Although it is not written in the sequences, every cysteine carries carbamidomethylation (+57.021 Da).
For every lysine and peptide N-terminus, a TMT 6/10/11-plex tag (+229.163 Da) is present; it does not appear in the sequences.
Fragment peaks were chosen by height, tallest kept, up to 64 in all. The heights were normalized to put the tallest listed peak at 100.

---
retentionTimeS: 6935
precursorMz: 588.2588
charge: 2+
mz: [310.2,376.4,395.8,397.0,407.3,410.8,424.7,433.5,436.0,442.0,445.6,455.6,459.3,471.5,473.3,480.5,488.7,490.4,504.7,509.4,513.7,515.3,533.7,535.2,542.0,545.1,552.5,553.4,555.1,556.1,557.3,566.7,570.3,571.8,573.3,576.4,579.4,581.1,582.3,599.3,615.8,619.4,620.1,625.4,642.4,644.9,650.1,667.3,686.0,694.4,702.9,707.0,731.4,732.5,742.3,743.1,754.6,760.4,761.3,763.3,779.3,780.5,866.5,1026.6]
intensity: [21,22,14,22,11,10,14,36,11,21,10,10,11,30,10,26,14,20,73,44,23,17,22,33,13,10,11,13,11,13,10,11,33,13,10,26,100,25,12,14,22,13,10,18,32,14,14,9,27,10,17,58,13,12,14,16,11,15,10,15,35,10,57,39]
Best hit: LFCESCM (confidence 90%)
PTMs: only the fixed ones | Theoretical neutral mass: 1174.5024 Da | Mass error: +0.6 ppm | Matched intensity: 23% | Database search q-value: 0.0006 | Precursor neutral mass: 1174.503 Da
Matched peaks: prec-H2O(2+) (579.4), b5 (866.5), b6 (1026.6), b4 (779.3), y3 (397.0), y2 (310.2), b2 (490.4), b4 isotope (780.5)

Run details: The sample was prepared from Paratrimastix pyriformis. The peptides come from proteins digested with trypsin. The measurements used Orbitrap Fusion as the mass spectrometer and CID for fragmentation. Low-resolution MS/MS; allow 0.5 m/z on fragment masses.